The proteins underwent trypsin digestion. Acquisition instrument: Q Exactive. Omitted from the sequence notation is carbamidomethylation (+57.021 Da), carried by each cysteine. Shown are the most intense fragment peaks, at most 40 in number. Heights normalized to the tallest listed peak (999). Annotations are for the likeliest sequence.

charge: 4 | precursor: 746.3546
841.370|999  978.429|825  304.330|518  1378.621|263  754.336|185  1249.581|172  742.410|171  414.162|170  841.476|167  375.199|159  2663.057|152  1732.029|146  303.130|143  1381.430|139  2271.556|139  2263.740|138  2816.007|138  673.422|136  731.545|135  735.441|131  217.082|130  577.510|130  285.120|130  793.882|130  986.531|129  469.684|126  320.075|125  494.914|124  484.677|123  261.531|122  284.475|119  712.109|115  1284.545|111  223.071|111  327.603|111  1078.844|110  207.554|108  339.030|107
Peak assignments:
y3+ +AER 375.199
y6+ +YSE 754.336
y7+ +S 841.370
y8+ +H 978.429
y11+ +GTI 1249.581
y12+ +E 1378.621
b6+ 742.410
b7+ +V 841.476
b16-H2O++ 793.882
internal-SE 217.082
internal-SGGT 303.130
Suggested sequence: KKEQLDVSGGTSESSAEGTIHSYSEAER
Conf.: probable
Not ruled out: none in contention
Mods: none
Elemental formula: C122H196N36O51
Intensity explained: 47%
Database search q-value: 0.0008
Observed mass: 2981.389 Da